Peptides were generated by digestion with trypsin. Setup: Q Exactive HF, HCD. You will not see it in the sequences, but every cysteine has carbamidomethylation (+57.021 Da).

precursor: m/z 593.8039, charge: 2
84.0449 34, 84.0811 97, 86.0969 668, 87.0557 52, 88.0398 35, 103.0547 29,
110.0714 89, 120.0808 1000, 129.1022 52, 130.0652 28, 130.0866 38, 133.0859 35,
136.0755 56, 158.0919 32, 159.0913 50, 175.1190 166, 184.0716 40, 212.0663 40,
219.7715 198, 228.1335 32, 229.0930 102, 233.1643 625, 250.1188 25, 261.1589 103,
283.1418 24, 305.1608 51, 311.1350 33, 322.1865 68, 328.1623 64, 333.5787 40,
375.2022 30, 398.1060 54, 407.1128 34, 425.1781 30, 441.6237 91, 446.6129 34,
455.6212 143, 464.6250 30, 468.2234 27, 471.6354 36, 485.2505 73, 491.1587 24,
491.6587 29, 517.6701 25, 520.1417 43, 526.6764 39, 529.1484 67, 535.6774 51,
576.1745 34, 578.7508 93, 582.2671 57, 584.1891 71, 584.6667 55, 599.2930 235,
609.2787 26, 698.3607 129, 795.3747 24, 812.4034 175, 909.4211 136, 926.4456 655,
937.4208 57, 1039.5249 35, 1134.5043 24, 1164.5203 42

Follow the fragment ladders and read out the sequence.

The neutral mass of the precursor (m/z 593.8039, 2+) is 1185.593 Da.

Reading from the C-terminal end, the y series starts at water plus a proton (19.018):
y1 175.1190: +156.1012 = R
y2 322.1865: +147.0675 = F
y3 485.2505: +163.0640 = Y
y4 599.2930: +114.0425 = N
y5 698.3607: +99.0677 = V
y6 812.4034: +114.0427 = N
y7 926.4456: +114.0422 = N
y8 1039.5249: +113.0793 = L/I
Spacing between the final y ion and MH+: 147.08 = F

b series | from N-terminus | start H+ (1.007):
b2 261.1589: +260.1516 = a gap (could be F + L/I, in either order)
b3 375.2022: +114.0433 = N

The peptide comes out as FINNVNYFR, calculated mass 1185.593 Da. The masses do not tell L from I, so that choice is not read from the ladders.

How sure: 99%
Labelled peaks:
imm(L/I): 86.0969
imm(N): 87.0557
imm(F): 120.0808
imm(Y): 136.0755
y1-NH3: 158.0919
y1: 175.1190
int IN: 228.1335
int NN: 229.0930
a2: 233.1643
b2: 261.1589
y2-NH3: 305.1608
y2: 322.1865
int NNV: 328.1623
b3: 375.2022
int NYF: 425.1781
y3-NH3: 468.2234
y3: 485.2505
y4-NH3: 582.2671
y4: 599.2930
y5: 698.3607
y6-NH3: 795.3747
y6: 812.4034
y7-NH3: 909.4211
y7: 926.4456
y8: 1039.5249